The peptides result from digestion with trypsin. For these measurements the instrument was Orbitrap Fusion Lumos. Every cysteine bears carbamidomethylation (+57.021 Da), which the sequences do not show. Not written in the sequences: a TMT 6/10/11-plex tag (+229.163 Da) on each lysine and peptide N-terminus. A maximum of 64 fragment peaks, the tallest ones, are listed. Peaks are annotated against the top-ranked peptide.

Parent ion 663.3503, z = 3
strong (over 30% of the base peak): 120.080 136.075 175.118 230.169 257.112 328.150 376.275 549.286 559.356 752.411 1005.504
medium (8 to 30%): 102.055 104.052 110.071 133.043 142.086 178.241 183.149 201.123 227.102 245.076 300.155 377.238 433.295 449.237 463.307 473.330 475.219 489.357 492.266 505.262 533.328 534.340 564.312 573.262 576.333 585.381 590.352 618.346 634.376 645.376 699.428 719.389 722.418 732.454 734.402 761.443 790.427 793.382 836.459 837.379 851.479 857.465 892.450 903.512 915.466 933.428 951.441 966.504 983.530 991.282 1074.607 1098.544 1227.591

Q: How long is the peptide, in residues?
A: It has 15 residues.

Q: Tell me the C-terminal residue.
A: Arginine, R.

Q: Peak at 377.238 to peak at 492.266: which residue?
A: Delta = 115.028; match: aspartate (D) (residue mass 115.027).

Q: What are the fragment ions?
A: y1 +R (175.118), y5 (559.356), y6 +Y (722.418), y7 +N (836.459), y8 +F (983.530), y9 +D (1098.544), y10 +E (1227.591), b1 +F (377.238), b2 +D (492.266), b3 +G (549.286), b5 +IV (761.443), b7 +ED (1005.504), y8-NH3 (966.504), imm. E (102.055), imm. F (120.080), imm. Y (136.075), whole tag (230.169)

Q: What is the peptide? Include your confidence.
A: FDGIVEDFNYGTLLR
Certainty: 0.99

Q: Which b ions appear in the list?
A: b1, b2, b3, b5 and b7.

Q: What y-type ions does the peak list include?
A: y1, y5, y6, y7, y8, y9 and y10.

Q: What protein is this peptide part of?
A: Polysaccharide biosynthesis domain-containing protein (PBDC1, A0ABI7VRZ0), residues 136 to 150.

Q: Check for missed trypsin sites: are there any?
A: No site was missed.